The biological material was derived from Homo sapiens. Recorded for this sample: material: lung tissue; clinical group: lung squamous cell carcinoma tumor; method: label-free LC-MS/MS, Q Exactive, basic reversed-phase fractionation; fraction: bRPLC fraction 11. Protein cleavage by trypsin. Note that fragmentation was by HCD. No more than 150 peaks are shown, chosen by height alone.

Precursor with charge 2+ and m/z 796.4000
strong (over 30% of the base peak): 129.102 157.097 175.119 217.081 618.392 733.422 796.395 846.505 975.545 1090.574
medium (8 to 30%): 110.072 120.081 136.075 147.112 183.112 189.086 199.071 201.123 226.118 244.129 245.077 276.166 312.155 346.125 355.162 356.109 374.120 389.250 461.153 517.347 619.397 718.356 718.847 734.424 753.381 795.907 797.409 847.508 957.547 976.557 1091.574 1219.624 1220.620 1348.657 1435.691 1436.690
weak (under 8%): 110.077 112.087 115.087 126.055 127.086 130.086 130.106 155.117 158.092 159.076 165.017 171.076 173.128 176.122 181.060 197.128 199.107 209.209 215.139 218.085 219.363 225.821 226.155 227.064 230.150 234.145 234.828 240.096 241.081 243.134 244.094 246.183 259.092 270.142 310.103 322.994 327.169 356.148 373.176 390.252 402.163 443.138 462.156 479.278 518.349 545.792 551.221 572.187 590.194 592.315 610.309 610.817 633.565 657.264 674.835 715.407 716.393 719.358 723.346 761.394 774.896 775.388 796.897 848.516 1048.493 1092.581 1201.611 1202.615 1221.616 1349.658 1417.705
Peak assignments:
- y1, 175.12
- y2, 276.17
- y3, 389.25
- y4, 517.35
- y5, 618.39
- y6, 733.42
- y7, 846.51
- y8, 975.55
- y9, 1090.57
- y9++, 545.79
- y10, 1219.62
- y10++, 610.31
- y11, 1348.66
- y11++, 674.84
- y12, 1435.69
- y12++, 718.36
- b1, 157.10
- b2, 244.13
- b3, 373.18
- y1-NH3, 158.09
- y6-H2O, 715.41
- y6-NH3, 716.39
- y8-H2O, 957.55
- y10-H2O, 1201.61
- b2-H2O, 226.12
- b3-H2O, 355.16
- a1, 129.10
- p++, 796.40
- SE-CO internal, 189.09
- LT-H2O internal, 197.13
- SE-H2O internal, 199.07
- LT internal, 215.14
- SE internal, 217.08
- ED-H2O internal, 227.06
- TK internal, 230.15
- EE-H2O internal, 241.08
- EL internal, 243.13
- ED internal, 245.08
- EE internal, 259.09
- SEE internal, 346.13
- EED-H2O internal, 356.11
- EED internal, 374.12
- SEED internal, 461.15
- immonium R-NH3, 112.09
- a1 isotope, 130.11
- y1 isotope, 176.12
- SE internal isotope, 218.09
- y3 isotope, 390.25
- SEED internal isotope, 462.16
- y4 isotope, 518.35
- y5 isotope, 619.40
- y6 isotope, 734.42
- p++ isotope, 796.90
- y7 isotope, 847.51
- y7 2nd isotope, 848.52
- y8 isotope, 976.56
- y9 isotope, 1091.57
- y9 2nd isotope, 1092.58
- y10-H2O isotope, 1202.62
- y10 isotope, 1220.62
- y10 2nd isotope, 1221.62
- y11 isotope, 1349.66
- y12 isotope, 1436.69
Candidate: (+43.01)-ISEEDELDTKLTR
Confidence: 0.90
PTMs: carbamylation on the N-terminus | Elemental formula: C65H110N18O28 | Precursor error: +7.4 ppm | Explained intensity: 77% | Source protein: Astrocytic phosphoprotein PEA-15 (PEA15, Q15121) | Precursor neutral mass: 1590.785 Da | Residues whose order the peaks leave open: none